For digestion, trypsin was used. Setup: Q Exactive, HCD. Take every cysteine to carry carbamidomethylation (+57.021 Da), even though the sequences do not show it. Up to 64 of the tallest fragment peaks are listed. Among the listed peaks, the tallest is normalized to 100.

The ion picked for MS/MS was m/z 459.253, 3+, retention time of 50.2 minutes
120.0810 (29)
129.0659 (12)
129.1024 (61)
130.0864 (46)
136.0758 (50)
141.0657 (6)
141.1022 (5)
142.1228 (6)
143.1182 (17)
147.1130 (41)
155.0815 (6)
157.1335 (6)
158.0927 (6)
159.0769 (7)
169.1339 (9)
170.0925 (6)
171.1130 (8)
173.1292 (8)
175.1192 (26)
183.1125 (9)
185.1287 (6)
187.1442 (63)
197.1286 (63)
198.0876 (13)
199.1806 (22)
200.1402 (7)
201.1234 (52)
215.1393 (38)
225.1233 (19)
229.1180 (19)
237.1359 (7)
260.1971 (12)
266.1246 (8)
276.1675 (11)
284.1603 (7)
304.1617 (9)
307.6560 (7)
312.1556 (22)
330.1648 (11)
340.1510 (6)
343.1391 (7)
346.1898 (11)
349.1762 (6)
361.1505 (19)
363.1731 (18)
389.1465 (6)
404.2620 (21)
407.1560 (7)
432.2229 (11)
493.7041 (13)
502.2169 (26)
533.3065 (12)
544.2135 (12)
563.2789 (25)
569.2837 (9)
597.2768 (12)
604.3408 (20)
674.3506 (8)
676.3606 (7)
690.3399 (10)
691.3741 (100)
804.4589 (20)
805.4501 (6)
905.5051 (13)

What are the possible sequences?
ELDLTISAETRK
Est. probability: 99%

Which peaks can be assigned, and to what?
{"147.1130": "y1 +K", "404.2620": "y3 +TR", "533.3065": "y4 +E", "604.3408": "y5 +A", "691.3741": "y6 +S", "346.1898": "y6^2+", "804.4589": "y7 +I", "905.5051": "y8 +T", "129.1024": "y1-18", "130.0864": "y1-17", "674.3506": "y6-17", "225.1233": "b2-18", "340.1510": "b3-18", "215.1393": "a2", "330.1648": "a3"}

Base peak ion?
Peak at m/z 691.3741, assigned y6: the last 6 residues (SAETRK), charge 1+.

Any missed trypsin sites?
It contains 1, located after R11.

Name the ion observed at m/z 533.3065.
m/z 533.3065 represents y4, namely the last 4 residues (ETRK), charge 1+.

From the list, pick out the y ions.
y1, y3, y4, y5, y6, y7 and y8.